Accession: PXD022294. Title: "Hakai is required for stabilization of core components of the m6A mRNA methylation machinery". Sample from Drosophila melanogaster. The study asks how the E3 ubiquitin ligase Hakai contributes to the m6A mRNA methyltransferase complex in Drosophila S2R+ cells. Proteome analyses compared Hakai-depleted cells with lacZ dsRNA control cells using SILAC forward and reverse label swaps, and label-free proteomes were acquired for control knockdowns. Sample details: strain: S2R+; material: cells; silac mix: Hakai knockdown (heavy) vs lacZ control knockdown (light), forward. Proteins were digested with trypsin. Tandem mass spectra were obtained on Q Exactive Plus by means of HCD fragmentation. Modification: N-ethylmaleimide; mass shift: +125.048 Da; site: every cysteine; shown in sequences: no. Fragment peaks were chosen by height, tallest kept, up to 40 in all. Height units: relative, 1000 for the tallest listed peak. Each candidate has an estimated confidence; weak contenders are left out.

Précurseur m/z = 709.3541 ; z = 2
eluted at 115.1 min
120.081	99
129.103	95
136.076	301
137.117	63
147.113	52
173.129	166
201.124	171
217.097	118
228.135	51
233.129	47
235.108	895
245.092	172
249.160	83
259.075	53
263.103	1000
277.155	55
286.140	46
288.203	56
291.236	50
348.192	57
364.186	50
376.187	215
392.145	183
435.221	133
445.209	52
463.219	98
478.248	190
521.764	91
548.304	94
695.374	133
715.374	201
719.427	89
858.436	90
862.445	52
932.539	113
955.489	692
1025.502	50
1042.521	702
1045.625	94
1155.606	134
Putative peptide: [+42.0106]-GYISPYFINSSK, probability 0.80
Neutral mass: 1416.694 Da
Interpreted peaks: 120.081 (immonium F) | 129.103 (y1-H2O) | 136.076 (immonium Y) | 147.113 (y1) | 173.129 (int(IS-CO)) | 201.124 (int(IS)) | 228.135 (int(IN)) | 235.108 (a2) | 245.092 (b2-H2O) | 249.160 (int(YI-CO)) | 263.103 (b2) | 277.155 (int(YI)) | 348.192 (y6(2+)) | 364.186 (int(YIS)) | 376.187 (b3) | 435.221 (y4) | 445.209 (b4-H2O) | 463.219 (b4) | 478.248 (y8(2+)) | 521.764 (y9(2+)) | 548.304 (y5) | 695.374 (y6) | 858.436 (y7) | 955.489 (y8) | 1025.502 (y9-NH3) | 1042.521 (y9) | 1155.606 (y10)